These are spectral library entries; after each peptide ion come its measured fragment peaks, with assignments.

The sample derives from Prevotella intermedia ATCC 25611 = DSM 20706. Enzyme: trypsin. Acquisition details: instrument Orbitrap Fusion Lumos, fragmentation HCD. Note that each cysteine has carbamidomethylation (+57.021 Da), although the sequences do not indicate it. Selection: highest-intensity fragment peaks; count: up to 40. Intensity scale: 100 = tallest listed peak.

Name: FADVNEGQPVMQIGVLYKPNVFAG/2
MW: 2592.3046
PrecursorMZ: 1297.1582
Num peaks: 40
120.080 26 F immonium
129.102 22
212.102 26 internal PN
219.112 23 b2+
244.092 33 internal NE
270.181 26 internal IGV
292.165 31 internal YK
311.171 62 internal PNV
334.139 100 b3+
405.213 34 a4+
429.173 23 internal NEGQ
433.207 17 b4+
433.244 22 internal GVLY
439.265 18 internal KPNV
456.227 63 internal QPVM
458.239 39 internal PNVF
529.277 41 internal PNVFA
530.224 23 b5-NH3+
569.310 40 internal PVMQI
604.308 79 y6+
626.333 22 internal PVMQIG
657.368 19
659.267 23 b6-NH3+
676.293 33 b6+
715.411 20
725.400 46
732.402 91 y7+
750.340 17
838.485 42
844.348 28 b8-NH3+
861.372 35 b8+
895.466 39 y8+
1001.547 35
1008.549 50 y9+
1129.641 20
1164.639 65 y11+
1277.724 26 y12+
1388.758 17 y13-NH3+
1536.819 29 y14+
1732.942 90 y16+
Reliability: 0.99

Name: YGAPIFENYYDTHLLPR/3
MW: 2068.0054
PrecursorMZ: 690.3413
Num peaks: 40
120.080 10 F immonium
136.075 63 Y immonium
175.119 8 y1+
183.149 80 internal PI-CO
193.097 13 a2+
211.144 38 internal PI
221.092 100 b2+
272.171 45 y2+
277.118 12 internal FE
292.129 18 b3+
358.212 11 internal PIF
368.727 11 y6++
385.255 33 y3+
391.160 13 internal FEN
498.339 27 y4+
593.635 35
635.397 18 y5+
646.324 14 y10++
646.825 17 y10++ 13C
702.341 9
702.838 9
710.843 11 y11++
711.346 19 y11++ 13C
736.444 24 y6+
776.372 9
784.379 25 y12++
784.880 73
841.422 20
851.470 26 y7+
852.473 26 y7+ 13C
889.947 27
1014.533 39 y8+
1015.535 46 y8+ 13C
1177.595 16 y9+
1178.597 27
1291.637 14 y10+
1292.638 28
1297.583 10
1421.678 18
1568.748 22
Reliability: 0.99